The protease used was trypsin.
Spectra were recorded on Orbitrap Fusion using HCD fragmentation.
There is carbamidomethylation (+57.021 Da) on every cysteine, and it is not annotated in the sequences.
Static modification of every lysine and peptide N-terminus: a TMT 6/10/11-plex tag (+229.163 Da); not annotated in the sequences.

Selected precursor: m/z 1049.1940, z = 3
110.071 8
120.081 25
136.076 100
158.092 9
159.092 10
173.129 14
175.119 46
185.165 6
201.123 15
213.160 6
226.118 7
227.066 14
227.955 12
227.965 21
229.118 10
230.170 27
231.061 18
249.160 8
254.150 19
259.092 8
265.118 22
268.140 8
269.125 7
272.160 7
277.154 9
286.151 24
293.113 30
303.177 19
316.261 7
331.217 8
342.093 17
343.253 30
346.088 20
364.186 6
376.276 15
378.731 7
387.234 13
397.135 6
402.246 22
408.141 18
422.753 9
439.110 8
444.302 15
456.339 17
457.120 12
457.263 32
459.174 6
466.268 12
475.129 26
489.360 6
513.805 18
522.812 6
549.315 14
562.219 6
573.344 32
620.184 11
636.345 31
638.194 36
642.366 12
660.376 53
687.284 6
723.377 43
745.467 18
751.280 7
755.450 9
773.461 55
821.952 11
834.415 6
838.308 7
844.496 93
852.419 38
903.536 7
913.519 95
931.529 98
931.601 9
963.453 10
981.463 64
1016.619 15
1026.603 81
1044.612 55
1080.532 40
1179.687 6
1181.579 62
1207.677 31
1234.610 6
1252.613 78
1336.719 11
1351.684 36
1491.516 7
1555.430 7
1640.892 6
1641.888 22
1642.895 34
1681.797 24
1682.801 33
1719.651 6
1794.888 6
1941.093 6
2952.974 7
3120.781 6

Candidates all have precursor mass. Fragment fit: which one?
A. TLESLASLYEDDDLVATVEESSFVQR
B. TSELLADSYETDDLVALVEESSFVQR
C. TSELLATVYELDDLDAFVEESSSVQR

The answer is A, TLESLASLYEDDDLVATVEESSFVQR.

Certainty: 99%
Fragment matches: 120.081 -> imm(F) | 136.076 -> imm(Y) | 158.092 -> y(1)-17 | 173.129 -> internal SL-28 | 175.119 -> y(1) | 185.165 -> internal LV-28 | 201.123 -> internal SL | 213.160 -> internal LV | 229.118 -> internal DL | 230.170 -> whole tag | 231.061 -> internal DD | 249.160 -> internal LY-28 | 254.150 -> internal SLA-18 | 259.092 -> internal EE | 265.118 -> internal YE-28 | 272.160 -> internal SLA | 277.154 -> internal LY | 286.151 -> y(2)-17 | 293.113 -> internal YE | 303.177 -> y(2) | 331.217 -> b(1) | 346.088 -> internal DDD | 364.186 -> internal SLY | 402.246 -> y(3) | 408.141 -> internal YED | 444.302 -> b(2) | 459.174 -> internal DDDL | 475.129 -> internal EDDD | 549.315 -> y(4) | 573.344 -> b(3) | 636.345 -> y(5) | 642.366 -> b(4)-18 | 660.376 -> b(4) | 723.377 -> y(6) | 745.467 -> a(5) | 755.450 -> b(5)-18 | 773.461 -> b(5) | 834.415 -> y(7)-18 | 844.496 -> b(6) | 852.419 -> y(7) | 903.536 -> a(7) | 913.519 -> b(7)-18 | 931.529 -> b(7) | 963.453 -> y(8)-18 | 981.463 -> y(8) | 1016.619 -> a(8) | 1026.603 -> b(8)-18 | 1044.612 -> b(8) | 1080.532 -> y(9) | 1179.687 -> a(9) | 1181.579 -> y(10) | 1207.677 -> b(9) | 1234.610 -> y(11)-18 | 1252.613 -> y(11) | 1336.719 -> b(10) | 1351.684 -> y(12) | 1681.797 -> b(13) | 1682.801 -> b(13) isotope | 1794.888 -> b(14)